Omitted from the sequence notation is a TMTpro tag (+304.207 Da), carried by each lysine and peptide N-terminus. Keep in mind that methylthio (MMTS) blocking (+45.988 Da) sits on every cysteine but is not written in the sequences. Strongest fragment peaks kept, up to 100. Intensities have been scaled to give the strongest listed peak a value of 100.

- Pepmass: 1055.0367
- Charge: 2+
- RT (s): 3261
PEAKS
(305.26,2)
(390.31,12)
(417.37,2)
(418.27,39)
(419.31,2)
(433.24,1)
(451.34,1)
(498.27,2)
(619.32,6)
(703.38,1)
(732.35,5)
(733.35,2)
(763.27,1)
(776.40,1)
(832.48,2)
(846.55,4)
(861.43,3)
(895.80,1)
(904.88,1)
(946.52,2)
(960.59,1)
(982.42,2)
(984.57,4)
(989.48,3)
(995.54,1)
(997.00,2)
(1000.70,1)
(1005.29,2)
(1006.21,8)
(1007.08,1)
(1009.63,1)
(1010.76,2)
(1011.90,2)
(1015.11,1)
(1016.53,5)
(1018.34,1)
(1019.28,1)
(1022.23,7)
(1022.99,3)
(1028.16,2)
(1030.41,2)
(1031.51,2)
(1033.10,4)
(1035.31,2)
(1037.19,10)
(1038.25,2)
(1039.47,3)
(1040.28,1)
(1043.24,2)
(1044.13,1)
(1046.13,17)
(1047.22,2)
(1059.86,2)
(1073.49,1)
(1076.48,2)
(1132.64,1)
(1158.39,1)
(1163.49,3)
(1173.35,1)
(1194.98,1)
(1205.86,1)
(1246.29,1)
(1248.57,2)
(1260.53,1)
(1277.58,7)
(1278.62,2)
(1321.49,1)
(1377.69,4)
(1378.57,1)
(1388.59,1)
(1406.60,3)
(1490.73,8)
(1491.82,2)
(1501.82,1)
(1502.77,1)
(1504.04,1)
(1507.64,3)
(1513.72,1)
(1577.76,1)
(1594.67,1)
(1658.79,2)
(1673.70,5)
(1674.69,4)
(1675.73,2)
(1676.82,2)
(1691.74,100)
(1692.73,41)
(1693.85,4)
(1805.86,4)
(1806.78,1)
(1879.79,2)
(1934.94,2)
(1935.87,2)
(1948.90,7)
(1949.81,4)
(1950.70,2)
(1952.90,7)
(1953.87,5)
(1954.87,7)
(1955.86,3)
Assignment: IPSTENSSQEISVEER (confidence 0.99)
Mods: only the fixed ones
Molecular formula: C81[13C]7H146N22[15N]2O35
Precursor error: +1.4 ppm
Cleavages seen: 10 of 15
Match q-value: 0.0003
Organism: Homo sapiens
Ions assigned:
1691.74  y15+
1692.73  y15+ isotope
418.27  b1+
1046.13  precursor-H2O++
390.31  a1+
1490.73  b11+
1277.58  y11+
619.32  y5+
1016.53  b7-NH3+
1673.70  y15-H2O+
732.35  y6+
846.55  y15++
1377.69  b10+
1805.86  b14+
1406.60  y12+
989.48  y8+
861.43  y7+
1163.49  y10+
1507.64  y13+
946.52  b6+
832.48  b5+
1491.82  b11+ isotope
419.31  b1+ isotope
1278.62  y11+ isotope
733.35  y6+ isotope
1378.57  b10+ isotope
1806.78  b14+ isotope

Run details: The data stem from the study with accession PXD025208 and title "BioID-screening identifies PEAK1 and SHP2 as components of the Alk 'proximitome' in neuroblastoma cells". The sample was prepared from Homo sapiens. Sample conditions: strain: neuroblastoma cell line expressing inducible ALK-BirA*; material: cells; extract: streptavidin pull-down of biotinylated proteins. Protease for the digest: trypsin. Spectra were recorded on Orbitrap Fusion Lumos using CID fragmentation. Fragments were measured at unit resolution, so match them within 0.5 m/z.